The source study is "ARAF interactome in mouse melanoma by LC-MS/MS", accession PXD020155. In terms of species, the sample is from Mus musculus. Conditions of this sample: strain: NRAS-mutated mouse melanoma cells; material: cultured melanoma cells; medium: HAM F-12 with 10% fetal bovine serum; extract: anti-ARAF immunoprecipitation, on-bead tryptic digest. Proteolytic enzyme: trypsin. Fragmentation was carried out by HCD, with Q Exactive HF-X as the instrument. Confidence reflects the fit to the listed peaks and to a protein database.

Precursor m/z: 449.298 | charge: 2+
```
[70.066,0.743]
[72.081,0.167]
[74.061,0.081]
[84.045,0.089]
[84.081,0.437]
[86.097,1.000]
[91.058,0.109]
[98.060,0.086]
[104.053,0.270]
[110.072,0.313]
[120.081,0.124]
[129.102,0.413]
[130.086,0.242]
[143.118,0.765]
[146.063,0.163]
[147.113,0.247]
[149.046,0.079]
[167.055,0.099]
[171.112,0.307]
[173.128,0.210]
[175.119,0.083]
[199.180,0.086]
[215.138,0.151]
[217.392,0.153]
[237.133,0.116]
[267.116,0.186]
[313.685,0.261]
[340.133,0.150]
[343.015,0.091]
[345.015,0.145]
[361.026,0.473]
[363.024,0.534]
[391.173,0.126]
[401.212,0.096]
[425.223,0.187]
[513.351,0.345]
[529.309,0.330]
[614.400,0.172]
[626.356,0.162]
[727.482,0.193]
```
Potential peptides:
1. GILTPRIK, 98%
Mods: none
Chemical formula: C41H76N12O10
Monoisotopic mass: 896.5807 Da
Cleavages seen: 4 of 7
Protein match: Myosin-9 (Myh9, Q8VDD5)
Measured neutral mass: 896.581 Da
Peak annotations:
147.113  y1
513.351  y4
614.400  y5
727.482  y6
171.112  b2
129.102  y1-H2O
130.086  y1-NH3
143.118  a2
215.138  LT internal
70.066  imm P
74.061  imm T
84.081  imm K-NH3
86.097  imm L/I